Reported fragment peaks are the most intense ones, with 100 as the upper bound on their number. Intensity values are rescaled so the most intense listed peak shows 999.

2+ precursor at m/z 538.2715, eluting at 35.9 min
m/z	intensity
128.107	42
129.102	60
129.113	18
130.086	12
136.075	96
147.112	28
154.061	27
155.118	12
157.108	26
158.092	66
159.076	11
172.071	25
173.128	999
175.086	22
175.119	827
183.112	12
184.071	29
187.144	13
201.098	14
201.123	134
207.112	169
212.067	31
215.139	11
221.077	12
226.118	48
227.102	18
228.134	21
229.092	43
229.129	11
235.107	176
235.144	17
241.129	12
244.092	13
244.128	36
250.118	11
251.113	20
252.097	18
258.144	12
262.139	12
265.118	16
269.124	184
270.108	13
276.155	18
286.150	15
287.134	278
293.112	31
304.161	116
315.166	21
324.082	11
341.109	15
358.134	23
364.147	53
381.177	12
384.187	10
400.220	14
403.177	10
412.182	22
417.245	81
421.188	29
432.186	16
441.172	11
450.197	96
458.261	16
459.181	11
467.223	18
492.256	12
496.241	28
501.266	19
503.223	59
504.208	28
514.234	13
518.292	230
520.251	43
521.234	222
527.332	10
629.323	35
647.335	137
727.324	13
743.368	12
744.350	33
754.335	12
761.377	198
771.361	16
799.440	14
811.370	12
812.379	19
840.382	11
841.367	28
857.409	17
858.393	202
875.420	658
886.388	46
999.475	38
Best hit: SINNETLER
Confidence: 0.99
PTMs: none | Elemental formula: C43H74N14O18 | Calculated monoisotopic mass: 1074.5306 Da | Mass error: -2.0 ppm | Matched intensity: 67% | Bonds covered: 7 of 8 | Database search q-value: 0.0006 | Protein match: 65-kDa microtubule-associated protein 2 (AXG93_1847s1320, A0A176VFN2) | Location: 216-224 | Neutral mass: 1074.528 Da
What each peak is: 175.12 y1; 304.16 y2; 417.25 y3; 518.29 y4; 647.34 y5; 761.38 y6; 875.42 y7; 201.12 b2; 315.17 b3; 157.11 y1-H2O; 158.09 y1-NH3; 286.15 y2-H2O; 287.13 y2-NH3; 400.22 y3-NH3; 501.27 y4-NH3; 629.32 y5-H2O; 743.37 y6-H2O; 744.35 y6-NH3; 857.41 y7-H2O; 858.39 y7-NH3; 183.11 b2-H2O; 412.18 b4-NH3; 173.13 a2; 187.14 int. TL-CO; 201.10 int. NN-CO; 215.14 int. TL; 228.13 int. IN; 229.09 int. NN; 244.09 int. NE; 358.13 int. NNE; 459.18 int. NNET; 129.11 immonium R

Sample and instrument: The sample was sourced from Marchantia polymorpha. The proteins had been digested by trypsin. Acquisition: HCD on Orbitrap Exploris 480.